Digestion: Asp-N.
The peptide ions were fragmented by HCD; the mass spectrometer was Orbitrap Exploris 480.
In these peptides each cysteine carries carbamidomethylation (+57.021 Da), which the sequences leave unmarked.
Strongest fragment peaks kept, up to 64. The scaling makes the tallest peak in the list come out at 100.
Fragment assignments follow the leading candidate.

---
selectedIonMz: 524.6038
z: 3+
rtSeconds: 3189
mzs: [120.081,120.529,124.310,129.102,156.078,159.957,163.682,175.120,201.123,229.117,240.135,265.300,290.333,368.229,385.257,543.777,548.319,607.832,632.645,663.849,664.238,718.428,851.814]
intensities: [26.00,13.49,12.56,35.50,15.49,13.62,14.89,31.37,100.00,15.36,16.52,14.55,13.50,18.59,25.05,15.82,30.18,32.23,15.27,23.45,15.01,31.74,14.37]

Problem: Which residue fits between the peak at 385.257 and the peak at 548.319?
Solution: The spacing of 163.062 matches tyrosine (Y), whose residue mass is 163.063.

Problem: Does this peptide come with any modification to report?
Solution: No modification to report.

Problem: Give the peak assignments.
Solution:
- 175.120: y1 +R
- 385.257: y3 +PL
- 548.319: y4 +Y
- 718.428: y6 +GI
- 543.777: y9^2 +ACH
- 607.832: y10^2 +K
- 229.117: b2 +DI
- 368.229: y3-17
- 201.123: a2

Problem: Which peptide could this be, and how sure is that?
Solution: DIEKACHGIYPLR [almost certain, 99%]

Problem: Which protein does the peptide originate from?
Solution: Small ribosomal subunit protein eS1 (LOC113498677, A0A7E5W2S7), residues 199 to 211.

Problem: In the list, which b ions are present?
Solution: b2.

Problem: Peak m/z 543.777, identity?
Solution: The ion y9^2 gives the peak at m/z 543.777; it corresponds to the last 9 residues (ACHGIYPLR), charge 2+.

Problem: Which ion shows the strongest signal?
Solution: For m/z 201.123, the assignment is a2: the first 2 residues (DI), charge 1+, minus CO.